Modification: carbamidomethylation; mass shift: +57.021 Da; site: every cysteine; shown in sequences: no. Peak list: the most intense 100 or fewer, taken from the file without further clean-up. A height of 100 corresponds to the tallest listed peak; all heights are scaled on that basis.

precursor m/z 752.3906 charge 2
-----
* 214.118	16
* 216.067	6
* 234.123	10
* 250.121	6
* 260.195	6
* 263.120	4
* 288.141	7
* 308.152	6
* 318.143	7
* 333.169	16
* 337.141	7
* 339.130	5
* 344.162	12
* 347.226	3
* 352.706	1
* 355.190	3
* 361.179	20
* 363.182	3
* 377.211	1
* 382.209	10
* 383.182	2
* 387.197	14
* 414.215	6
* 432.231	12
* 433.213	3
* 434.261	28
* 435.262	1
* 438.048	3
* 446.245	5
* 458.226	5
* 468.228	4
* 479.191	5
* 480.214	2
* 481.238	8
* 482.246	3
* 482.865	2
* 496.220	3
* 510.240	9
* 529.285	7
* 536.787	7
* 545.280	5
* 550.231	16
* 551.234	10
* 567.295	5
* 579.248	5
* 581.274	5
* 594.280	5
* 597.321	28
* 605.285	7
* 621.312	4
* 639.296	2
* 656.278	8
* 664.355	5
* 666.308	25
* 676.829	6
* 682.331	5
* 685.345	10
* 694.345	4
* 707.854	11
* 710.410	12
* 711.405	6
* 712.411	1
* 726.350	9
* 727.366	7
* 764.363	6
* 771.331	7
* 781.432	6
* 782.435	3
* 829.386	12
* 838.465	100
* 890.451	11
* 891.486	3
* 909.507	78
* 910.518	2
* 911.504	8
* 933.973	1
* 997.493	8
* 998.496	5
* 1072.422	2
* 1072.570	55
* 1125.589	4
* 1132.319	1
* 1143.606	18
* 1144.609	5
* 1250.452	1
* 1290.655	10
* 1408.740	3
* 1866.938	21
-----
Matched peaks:
260.195 → y2 +IK
347.226 → y3 +S
434.261 → y4 +S
597.321 → y5 +Y
710.410 → y6 +L
781.432 → y7 +A
838.465 → y8 +G
909.507 → y9 +A
1072.570 → y10 +Y
536.787 → y10++
1143.606 → y11 +A
1290.655 → y12 +F
214.118 → b2 +VN
432.231 → b4 +FA
891.486 → y9-H2O
446.245 → y9-H2O++
1125.589 → y11-H2O
694.345 → y13-NH3++
344.162 → b3-NH3
414.215 → b4-H2O
890.451 → b9-NH3
496.220 → int. NFAY
435.262 → y4 isotope
782.435 → y7 isotope
910.518 → y9 isotope
1144.609 → y11 isotope
Sequence: VNFAYAGALYSSIK (99%)
Precursor mass error: -6.8 ppm
Explained intensity: 51%
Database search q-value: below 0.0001

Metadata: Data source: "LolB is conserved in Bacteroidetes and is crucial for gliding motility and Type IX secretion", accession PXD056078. Derived from Flavobacterium johnsoniae. The proteins had been digested by trypsin. The instrument in this experiment was timsTOF Pro.